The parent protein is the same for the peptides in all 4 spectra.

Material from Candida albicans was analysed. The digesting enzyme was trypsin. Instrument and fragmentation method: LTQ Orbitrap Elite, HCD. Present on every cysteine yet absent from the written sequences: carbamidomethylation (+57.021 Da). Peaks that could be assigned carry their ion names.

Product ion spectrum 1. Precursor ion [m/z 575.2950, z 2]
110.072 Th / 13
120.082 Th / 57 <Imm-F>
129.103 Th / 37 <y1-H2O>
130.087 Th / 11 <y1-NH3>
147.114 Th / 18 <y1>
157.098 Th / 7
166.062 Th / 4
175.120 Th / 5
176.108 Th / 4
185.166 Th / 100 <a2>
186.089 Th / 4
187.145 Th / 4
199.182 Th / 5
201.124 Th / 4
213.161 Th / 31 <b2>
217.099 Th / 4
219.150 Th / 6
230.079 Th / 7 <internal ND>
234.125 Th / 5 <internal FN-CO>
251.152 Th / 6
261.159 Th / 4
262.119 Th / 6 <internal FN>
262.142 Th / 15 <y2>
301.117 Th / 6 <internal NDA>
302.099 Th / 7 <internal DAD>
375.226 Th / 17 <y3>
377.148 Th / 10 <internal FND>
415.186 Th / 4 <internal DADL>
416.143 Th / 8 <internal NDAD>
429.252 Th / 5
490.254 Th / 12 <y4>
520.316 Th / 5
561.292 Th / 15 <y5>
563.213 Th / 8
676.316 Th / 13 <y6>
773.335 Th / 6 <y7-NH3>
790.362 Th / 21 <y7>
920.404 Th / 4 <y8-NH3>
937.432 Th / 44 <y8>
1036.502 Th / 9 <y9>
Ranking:
#1 IVFNDADLDK	0.99

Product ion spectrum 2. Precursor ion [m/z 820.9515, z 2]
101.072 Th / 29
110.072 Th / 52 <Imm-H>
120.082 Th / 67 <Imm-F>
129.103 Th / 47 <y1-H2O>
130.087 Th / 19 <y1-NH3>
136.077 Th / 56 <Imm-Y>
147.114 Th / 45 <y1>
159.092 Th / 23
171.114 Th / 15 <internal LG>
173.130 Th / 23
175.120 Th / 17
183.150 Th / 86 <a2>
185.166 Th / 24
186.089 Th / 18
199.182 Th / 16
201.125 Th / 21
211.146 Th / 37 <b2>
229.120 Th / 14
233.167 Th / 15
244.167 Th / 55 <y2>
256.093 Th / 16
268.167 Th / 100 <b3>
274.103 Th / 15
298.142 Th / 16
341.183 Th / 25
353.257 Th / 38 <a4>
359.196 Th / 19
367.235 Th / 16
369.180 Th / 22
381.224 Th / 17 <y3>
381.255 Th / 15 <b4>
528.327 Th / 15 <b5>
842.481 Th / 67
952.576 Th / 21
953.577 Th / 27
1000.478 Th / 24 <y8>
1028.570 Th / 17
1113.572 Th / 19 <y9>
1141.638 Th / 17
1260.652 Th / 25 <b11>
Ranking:
#1 PLGLFINNEYVHPK	0.99

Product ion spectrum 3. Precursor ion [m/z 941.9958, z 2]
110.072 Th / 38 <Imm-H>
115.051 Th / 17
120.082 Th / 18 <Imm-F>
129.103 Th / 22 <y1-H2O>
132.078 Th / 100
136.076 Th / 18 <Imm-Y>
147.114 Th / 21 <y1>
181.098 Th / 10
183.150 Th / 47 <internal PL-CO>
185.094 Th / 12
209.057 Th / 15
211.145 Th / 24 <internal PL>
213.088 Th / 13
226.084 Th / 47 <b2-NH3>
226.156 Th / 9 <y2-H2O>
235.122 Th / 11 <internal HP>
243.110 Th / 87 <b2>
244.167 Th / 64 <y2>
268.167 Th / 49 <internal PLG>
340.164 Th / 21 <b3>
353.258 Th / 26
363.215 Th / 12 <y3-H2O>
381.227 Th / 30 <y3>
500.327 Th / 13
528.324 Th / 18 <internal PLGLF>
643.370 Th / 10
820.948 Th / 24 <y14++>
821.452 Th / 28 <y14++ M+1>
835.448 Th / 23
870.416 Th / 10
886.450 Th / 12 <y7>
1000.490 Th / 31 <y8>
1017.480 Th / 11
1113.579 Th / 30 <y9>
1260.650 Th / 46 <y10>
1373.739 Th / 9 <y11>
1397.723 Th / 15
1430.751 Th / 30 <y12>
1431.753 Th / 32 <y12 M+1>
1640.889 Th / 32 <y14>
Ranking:
#1 NQPLGLFINNEYVHPK	0.99

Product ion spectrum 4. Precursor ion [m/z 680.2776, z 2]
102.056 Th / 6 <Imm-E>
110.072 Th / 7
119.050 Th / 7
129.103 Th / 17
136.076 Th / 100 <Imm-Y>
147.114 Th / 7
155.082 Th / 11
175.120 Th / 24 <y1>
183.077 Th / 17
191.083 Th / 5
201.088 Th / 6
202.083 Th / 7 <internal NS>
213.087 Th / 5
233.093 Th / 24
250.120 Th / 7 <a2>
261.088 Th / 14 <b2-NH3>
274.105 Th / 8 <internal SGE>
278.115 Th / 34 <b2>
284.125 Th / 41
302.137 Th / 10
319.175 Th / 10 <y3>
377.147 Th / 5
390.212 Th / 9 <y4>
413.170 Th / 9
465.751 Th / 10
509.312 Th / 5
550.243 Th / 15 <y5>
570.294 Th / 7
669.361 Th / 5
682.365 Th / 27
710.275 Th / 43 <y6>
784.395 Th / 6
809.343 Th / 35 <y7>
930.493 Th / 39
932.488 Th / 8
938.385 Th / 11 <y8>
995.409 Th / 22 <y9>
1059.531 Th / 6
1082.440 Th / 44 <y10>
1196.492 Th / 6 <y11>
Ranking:
#1 YNSGEVCCAGSR	0.99

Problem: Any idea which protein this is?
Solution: Aldehyde dehydrogenase (NAD(P)(+)) (ALD5, A0A1D8PGT5).

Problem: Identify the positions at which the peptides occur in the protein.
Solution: NQPLGLFINNEYVHPK (21-36), PLGLFINNEYVHPK (23-36), IVFNDADLDK (276-285), YNSGEVCCAGSR (296-307).

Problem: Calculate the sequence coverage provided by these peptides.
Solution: The protein has 499 residues and they cover 38 of them (8%).